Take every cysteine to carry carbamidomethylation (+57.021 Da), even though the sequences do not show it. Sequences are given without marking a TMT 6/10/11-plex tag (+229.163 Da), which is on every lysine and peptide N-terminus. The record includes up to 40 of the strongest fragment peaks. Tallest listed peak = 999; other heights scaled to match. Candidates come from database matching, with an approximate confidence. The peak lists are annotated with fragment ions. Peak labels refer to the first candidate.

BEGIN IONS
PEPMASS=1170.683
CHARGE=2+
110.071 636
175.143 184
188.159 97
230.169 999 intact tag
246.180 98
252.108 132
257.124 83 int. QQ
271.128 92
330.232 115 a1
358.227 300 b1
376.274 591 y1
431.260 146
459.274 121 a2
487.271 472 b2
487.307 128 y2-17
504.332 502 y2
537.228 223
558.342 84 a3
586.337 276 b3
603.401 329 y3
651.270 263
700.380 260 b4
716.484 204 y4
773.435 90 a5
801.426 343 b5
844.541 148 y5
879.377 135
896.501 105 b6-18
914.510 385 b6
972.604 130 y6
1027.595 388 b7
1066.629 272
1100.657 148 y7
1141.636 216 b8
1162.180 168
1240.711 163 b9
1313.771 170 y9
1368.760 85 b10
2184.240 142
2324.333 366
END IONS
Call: QEVNTLINVQQQLVQK
Estimated probability: 0.99
Elemental formula: C97[13C]8H180N26[15N]2O31; Calculated monoisotopic mass: 2339.3578 Da; Intensity explained: 70%; Cleavages seen: 15 of 15; Protein: L-type lectin-like domain-containing protein (NEMVEDRAFT_v1g129670, A7SS96); Protein's organism: Nematostella vectensis; Measured neutral mass: 2339.351 Da; Residues whose order the peaks leave open: none

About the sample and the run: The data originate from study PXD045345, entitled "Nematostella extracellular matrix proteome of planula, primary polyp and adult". Taxon: Nematostella vectensis. The sample: material: decellularized mesoglea (extracellular matrix). Protease used: trypsin. Data acquired on Q Exactive.